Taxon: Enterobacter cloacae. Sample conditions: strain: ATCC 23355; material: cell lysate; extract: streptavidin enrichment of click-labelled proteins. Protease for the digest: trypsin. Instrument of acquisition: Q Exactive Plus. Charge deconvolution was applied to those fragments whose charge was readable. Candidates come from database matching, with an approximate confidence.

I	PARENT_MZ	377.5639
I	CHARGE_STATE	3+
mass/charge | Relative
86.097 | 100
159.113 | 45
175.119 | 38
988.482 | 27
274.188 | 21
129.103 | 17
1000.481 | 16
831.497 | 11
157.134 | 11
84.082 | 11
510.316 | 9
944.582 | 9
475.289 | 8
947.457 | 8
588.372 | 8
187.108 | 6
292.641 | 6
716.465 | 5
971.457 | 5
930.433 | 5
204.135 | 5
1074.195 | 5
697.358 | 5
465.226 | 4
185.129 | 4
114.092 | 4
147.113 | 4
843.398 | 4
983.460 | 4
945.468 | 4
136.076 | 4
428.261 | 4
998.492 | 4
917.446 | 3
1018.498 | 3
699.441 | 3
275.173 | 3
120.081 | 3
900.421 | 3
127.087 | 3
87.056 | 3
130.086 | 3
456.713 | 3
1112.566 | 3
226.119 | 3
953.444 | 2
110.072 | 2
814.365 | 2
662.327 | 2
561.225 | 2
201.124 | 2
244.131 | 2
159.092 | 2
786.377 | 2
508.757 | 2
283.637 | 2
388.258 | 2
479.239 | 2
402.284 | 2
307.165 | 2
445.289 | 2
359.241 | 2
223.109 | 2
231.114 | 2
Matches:
#1 SVLDKLSLAGK [99%]
Mods: none
Elemental formula: C50H91N13O16
Error: -0.7 ppm
Measured neutral mass: 1129.670 Da
Interpreted peaks: 86.097 -> imm. L/I, 159.113 -> a2, 129.103 -> y1-H2O, 831.497 -> y8, 157.134 -> int LA-CO, 84.082 -> imm. K-NH3, 944.582 -> y9, 475.289 -> y5, 588.372 -> y6, 187.108 -> b2, 716.465 -> y7, 204.135 -> y2, 185.129 -> int LA, 147.113 -> y1, 699.441 -> y7-NH3, 275.173 -> y3, 130.086 -> y1-NH3, 201.124 -> int LS, 244.131 -> int DK, 388.258 -> y4